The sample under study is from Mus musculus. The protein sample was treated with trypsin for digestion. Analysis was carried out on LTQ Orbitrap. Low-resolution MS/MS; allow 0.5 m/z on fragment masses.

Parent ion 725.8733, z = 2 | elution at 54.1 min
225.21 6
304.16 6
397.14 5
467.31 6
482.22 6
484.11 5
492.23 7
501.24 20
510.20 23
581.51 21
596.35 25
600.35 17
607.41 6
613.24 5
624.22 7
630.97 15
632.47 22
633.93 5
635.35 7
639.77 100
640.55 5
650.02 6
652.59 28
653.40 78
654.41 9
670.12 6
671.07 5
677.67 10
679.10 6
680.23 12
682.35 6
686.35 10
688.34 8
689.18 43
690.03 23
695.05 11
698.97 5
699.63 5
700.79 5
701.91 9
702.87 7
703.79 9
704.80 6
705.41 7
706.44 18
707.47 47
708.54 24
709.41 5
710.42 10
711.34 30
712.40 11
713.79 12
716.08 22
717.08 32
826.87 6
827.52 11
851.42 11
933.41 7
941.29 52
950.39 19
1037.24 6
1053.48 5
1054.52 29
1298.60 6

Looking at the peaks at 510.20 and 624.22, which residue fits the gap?
Spacing 114.02 -> asparagine (N), residue mass 114.04.

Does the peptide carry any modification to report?
Yes. Modification(s): a heavy SILAC label on K13.

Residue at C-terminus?
K, that is, lysine.

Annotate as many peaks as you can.
- y4, 501.24
- y5, 600.35
- y7, 827.52
- y8, 941.29
- y9, 1054.52
- y10^2, 596.35
- y11^2, 639.77
- b5, 510.20
- b6, 624.22
- b8, 851.42
- b9, 950.39
- b12, 1298.60
- y6-H2O, 710.42
- y6-NH3, 711.34
- y11-H2O^2, 630.97
- y12-H2O^2, 688.34
- b5-H2O, 492.23
- b7-H2O, 705.41
- b9-NH3, 933.41
- a5, 482.22
- prec-H2O^2, 717.08
- y6-NH3 M+1, 712.40

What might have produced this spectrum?
GDSHLNVQVSNFK(+6)
Match confidence: very strong

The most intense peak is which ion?
The ion observed at m/z 639.77 is y11^2. It represents the last 11 residues (SHLNVQVSNFK), charge 2+.